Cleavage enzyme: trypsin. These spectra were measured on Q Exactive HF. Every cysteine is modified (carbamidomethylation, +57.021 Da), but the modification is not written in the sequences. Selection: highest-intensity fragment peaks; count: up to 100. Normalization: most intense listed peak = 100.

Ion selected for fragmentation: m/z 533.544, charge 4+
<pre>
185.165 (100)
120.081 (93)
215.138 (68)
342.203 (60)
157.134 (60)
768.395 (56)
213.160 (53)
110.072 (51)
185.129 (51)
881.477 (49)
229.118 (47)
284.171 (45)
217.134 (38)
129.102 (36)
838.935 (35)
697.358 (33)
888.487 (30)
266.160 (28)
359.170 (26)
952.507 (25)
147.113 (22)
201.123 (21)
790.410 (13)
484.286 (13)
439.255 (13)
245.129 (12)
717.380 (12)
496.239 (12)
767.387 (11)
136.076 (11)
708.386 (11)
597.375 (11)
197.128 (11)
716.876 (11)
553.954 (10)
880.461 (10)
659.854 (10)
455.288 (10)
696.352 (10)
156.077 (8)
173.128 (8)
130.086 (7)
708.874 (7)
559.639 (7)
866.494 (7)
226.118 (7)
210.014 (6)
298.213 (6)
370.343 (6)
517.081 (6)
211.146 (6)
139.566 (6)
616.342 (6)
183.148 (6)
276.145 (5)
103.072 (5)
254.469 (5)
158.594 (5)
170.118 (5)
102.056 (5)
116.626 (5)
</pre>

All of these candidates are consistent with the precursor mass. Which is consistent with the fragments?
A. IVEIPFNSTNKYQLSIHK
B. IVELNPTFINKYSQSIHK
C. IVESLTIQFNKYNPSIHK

Final answer: A, IVEIPFNSTNKYQLSIHK. b and y ion matches: 14 for A, 8 for B and 5 for C.

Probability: 99%
Fragment assignments:
102.056: E immonium
110.072: H immonium
120.081: F immonium
129.102: y1-H2O+
130.086: y1-NH3+
136.076: Y immonium
147.113: y1+
173.128: int(LS-CO)
185.165: a2+
201.123: int(LS)
213.160: b2+
217.134: int(PF-CO)
229.118: int(VE)
245.129: int(PF)
266.160: y2-H2O+
284.171: y2+
342.203: b3+
359.170: int(PFN)
439.255: int(VEIP)
455.288: b4+
484.286: y4+
559.639: y14+++
597.375: y5+
616.342: y10++
659.854: y11++
716.876: y12++
717.380: y12++ isotope
790.410: y13++
838.935: y14++
888.487: y7+
Probable second peptide in the scan: LALASLGYEK [z=2] - b2+ 185.129, b3+ 298.213, y4+ 496.239, y6+ 696.352, y7+ 767.387